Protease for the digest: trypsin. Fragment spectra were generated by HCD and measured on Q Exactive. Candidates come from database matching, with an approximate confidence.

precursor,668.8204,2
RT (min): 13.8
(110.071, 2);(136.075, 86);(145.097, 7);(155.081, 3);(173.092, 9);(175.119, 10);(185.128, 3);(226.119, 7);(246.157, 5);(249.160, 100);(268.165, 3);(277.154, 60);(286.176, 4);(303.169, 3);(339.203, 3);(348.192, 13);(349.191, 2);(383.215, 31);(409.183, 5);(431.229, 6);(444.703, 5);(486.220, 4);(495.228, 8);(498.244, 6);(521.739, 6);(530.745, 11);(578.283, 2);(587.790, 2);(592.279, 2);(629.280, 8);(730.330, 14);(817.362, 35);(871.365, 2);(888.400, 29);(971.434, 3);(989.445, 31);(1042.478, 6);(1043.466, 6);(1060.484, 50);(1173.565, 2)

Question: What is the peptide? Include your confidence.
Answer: YLATASTMDHAR (near certain, 99%)

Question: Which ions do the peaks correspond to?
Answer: 110.071 = imm(H), 136.075 = imm(Y), 145.097 = AT-CO internal, 155.081 = AT-H2O internal, 173.092 = AT internal, 175.119 = y_1, 185.128 = LA internal, 246.157 = y_2, 249.160 = a_2, 268.165 = LAT-H2O internal, 277.154 = b_2, 286.176 = LAT internal, 348.192 = b_3, 383.215 = y_3, 409.183 = y_7++, 431.229 = b_4-H2O, 444.703 = y_8++, 486.220 = y_9-H2O++, 495.228 = y_9++, 498.244 = y_4, 521.739 = y_10-H2O++, 530.745 = y_10++, 578.283 = y_11-H2O++, 629.280 = y_5, 730.330 = y_6, 817.362 = y_7, 871.365 = y_8-NH3, 888.400 = y_8, 971.434 = y_9-H2O, 989.445 = y_9, 1042.478 = y_10-H2O, 1043.466 = y_10-NH3, 1060.484 = y_10, 1173.565 = y_11